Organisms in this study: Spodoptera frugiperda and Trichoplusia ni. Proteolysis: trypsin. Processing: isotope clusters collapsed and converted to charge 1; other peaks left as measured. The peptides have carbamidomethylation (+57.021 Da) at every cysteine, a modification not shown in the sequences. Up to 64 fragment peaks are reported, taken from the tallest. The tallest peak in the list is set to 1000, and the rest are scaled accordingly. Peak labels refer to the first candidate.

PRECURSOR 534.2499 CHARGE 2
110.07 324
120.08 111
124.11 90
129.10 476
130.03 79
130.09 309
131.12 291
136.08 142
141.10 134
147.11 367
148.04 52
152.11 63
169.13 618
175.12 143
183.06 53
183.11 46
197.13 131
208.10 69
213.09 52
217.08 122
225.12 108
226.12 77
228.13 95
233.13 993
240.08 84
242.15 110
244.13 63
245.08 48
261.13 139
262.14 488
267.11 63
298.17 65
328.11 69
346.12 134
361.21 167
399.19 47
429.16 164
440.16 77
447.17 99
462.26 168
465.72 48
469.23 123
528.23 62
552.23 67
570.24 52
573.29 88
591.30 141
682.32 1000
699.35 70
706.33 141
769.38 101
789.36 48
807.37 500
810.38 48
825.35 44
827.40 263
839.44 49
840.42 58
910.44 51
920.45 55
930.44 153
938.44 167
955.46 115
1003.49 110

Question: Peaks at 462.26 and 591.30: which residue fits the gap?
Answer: They sit 129.04 apart, and that matches glutamate (E) (residue mass 129.04).

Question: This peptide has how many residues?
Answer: It has 9 residues.

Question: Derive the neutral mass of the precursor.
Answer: With 1.00728 as the proton mass, (m/z − 1.00728) × 2 = 1066.485 Da.

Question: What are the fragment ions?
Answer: 147.11 [y1+ +K] | 262.14 [y2+ +D] | 361.21 [y3+ +V] | 462.26 [y4+ +T] | 591.30 [y5+ +E] | 706.33 [y6+ +D] | 807.37 [y7+ +T] | 920.45 [y8+ +I] | 261.13 [b2+ +M[Oxidation]I] | 129.10 [y1-H2O+] | 130.09 [y1-NH3+] | 244.13 [y2-H2O+] | 573.29 [y5-H2O+] | 789.36 [y7-H2O+] | 197.13 [b2-CH4SO+] | 233.13 [a2+] | 328.11 [int. TDE-H2O] | 346.12 [int. TDE] | 447.17 [int. TDET]

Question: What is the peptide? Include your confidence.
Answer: M[Oxidation]ITDETVDK
Probability: 99%
Next best: none found

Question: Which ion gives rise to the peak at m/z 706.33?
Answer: The m/z 706.33 peak is y6+, meaning the last 6 residues (DETVDK), charge 1+.

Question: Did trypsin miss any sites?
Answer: It has none.

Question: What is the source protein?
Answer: Protein ECT2 isoform X1 (LOC118262748, A0A2H1WDB4, Spodoptera frugiperda), residues 1265 to 1273 (other genes whose proteins hold it: 1).